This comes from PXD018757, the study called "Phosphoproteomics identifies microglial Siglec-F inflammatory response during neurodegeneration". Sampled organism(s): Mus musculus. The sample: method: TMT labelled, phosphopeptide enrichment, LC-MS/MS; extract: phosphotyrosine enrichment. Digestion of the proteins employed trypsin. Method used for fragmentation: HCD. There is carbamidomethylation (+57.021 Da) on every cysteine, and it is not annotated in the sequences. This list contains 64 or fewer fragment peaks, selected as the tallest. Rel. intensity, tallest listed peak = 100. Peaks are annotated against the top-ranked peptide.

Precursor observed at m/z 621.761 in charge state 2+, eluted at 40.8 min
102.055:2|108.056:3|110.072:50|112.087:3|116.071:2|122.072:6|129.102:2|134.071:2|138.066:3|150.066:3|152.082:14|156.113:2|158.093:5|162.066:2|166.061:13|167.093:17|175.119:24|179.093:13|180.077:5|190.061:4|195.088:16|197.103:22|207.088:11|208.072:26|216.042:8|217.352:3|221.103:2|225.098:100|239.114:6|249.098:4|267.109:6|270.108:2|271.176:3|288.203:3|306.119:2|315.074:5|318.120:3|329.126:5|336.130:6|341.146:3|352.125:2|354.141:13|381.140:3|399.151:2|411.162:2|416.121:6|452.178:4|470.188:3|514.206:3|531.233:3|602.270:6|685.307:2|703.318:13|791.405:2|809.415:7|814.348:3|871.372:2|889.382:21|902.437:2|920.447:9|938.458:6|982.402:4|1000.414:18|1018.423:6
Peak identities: 175.119 -> y1 +R, 288.203 -> y2 +I, 531.233 -> y3 +Y[Phospho], 602.270 -> y4 +A, 703.318 -> y5 +T, 889.382 -> y7 +GE, 1018.423 -> y8 +E, 225.098 -> b2 +SH, 354.141 -> b3 +E, 411.162 -> b4 +G, 158.093 -> y1-NH3, 271.176 -> y2-NH3, 514.206 -> y3-NH3, 685.307 -> y5-H2O, 814.348 -> y6-H2O, 871.372 -> y7-H2O, 1000.414 -> y8-H2O, 207.088 -> b2-H2O, 336.130 -> b3-H2O, 197.103 -> a2, 239.114 -> int HE-CO, 249.098 -> int HE-H2O, 267.109 -> int HE, 315.074 -> int AY[Phospho], 416.121 -> int TAY[Phospho], 102.055 -> imm. E, 110.072 -> imm. H, 112.087 -> imm. R-NH3, 216.042 -> imm. Y(ph)
Best hit: SHEGETAY[Phospho]IR, 0.99
Chemical formula: C49H76N15O21P; Theoretical neutral mass: 1241.5078 Da; Backbone bonds with an ion: 8 of 9; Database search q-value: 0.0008; Protein match: Serine/arginine-rich splicing factor 1 (Srsf1, Q6PDM2); Species: Mus musculus; Order taken from the database: S1-H2